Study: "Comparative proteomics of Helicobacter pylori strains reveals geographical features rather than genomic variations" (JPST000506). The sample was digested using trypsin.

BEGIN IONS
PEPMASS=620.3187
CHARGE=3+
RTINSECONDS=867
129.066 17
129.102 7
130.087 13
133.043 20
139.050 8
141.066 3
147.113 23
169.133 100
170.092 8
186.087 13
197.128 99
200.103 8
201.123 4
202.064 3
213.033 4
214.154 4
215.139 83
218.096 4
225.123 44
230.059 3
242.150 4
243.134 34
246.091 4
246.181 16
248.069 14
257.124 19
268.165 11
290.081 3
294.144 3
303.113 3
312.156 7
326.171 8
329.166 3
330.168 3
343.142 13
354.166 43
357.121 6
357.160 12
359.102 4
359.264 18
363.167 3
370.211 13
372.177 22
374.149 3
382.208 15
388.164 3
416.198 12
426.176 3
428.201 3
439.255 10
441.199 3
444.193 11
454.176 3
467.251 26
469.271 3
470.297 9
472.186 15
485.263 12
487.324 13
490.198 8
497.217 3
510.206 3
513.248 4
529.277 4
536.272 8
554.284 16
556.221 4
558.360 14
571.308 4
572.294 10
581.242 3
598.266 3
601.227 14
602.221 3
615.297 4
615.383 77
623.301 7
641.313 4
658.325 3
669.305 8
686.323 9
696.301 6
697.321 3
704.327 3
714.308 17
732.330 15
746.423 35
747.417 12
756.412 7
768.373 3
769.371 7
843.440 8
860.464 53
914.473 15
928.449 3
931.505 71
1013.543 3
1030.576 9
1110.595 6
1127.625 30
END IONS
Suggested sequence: EIELSC(cam)PVANMGAQLVK (0.99)
Formula: C79H135N21O26S2
Monoisotopic mass: 1857.9329 Da
Protein: Chaperonin GroEL (groEL, P42383)
Location: 58-74
Neutral mass: 1857.934 Da
Order taken from the database: E1-I2
Marked peaks:
ion	m/z
GA internal	129.066
y1-18	129.102
y1-17	130.087
imm(C(cam))	133.043
y1	147.113
PV-28 internal	169.133
AN internal	186.087
PV internal	197.128
AQ internal	200.103
LS internal	201.123
QL-28 internal	214.154
a2	215.139
NM-28 internal	218.096
b2-18	225.123
SC(cam)-18 internal	230.059
QL internal	242.150
b2	243.134
NM internal	246.091
y2	246.181
SC(cam) internal	248.069
GAQ internal	257.124
PVA internal	268.165
NMG internal	303.113
ELS-18 internal	312.156
ELS internal	330.168
b3-18	354.166
C(cam)PV internal	357.160
y3	359.264
GAQL internal	370.211
b3	372.177
ANMG internal	374.149
PVAN internal	382.208
MGAQ internal	388.164
VANM internal	416.198
SC(cam)PV internal	444.193
b4-18	467.251
y4-17	470.297
b4	485.263
y4	487.324
ELSC(cam) internal	490.198
PVANM internal	513.248
b5-18	554.284
y5	558.360
b5	572.294
y6	615.383
a6	704.327
b6-18	714.308
b6	732.330
y7	746.423
y8-17	843.440
y8	860.464
y9-17	914.473
b8	928.449
y9	931.505
y10-17	1013.543
y10	1030.576
y11-17	1110.595
y11	1127.625